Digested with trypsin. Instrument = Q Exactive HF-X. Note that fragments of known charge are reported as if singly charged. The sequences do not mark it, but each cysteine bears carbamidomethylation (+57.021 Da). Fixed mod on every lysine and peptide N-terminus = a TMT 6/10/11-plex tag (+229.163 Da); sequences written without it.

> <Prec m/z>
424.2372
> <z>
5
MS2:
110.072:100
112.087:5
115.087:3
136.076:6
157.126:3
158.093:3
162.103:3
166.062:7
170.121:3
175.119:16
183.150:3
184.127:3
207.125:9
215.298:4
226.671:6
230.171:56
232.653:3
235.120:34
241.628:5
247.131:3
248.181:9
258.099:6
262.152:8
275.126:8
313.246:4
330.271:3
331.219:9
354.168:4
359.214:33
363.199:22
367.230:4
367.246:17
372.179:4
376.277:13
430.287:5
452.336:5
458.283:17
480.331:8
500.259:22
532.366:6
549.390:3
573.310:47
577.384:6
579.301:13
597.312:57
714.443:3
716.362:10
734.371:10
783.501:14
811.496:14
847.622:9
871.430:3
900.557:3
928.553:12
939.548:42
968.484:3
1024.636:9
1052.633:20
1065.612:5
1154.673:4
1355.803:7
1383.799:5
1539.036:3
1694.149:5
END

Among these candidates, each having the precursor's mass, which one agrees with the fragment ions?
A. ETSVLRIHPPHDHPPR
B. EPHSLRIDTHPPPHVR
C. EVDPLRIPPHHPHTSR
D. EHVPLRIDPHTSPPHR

Option C. The matched b and y ions number 3 for A, 2 for B, 14 for C and 2 for D.

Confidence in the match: 0.99
Assignments: [(110.072, "immonium H"), (597.312, "y5"), (230.171, "cleaved tag"), (573.310, "b3"), (939.548, "b6"), (235.120, "PH internal"), (359.214, "b1"), (363.199, "y3"), (500.259, "y4"), (1052.633, "b7"), (458.283, "b2"), (367.246, "PLR internal"), (175.119, "y1"), (579.301, "y5-H2O"), (734.371, "y6"), (716.362, "y6-H2O"), (331.219, "a1"), (207.125, "PH-CO internal"), (1024.636, "a7"), (262.152, "y2"), (480.331, "PLRI internal"), (275.126, "HH internal"), (1355.803, "a10"), (577.384, "PLRIP internal"), (112.087, "immonium R-NH3"), (1383.799, "b10"), (430.287, "a2"), (241.628, "y4-H2O^2"), (372.179, "PHH internal"), (968.484, "y8"), (871.430, "y7"), (247.131, "HH-CO internal"), (158.093, "y1-NH3")]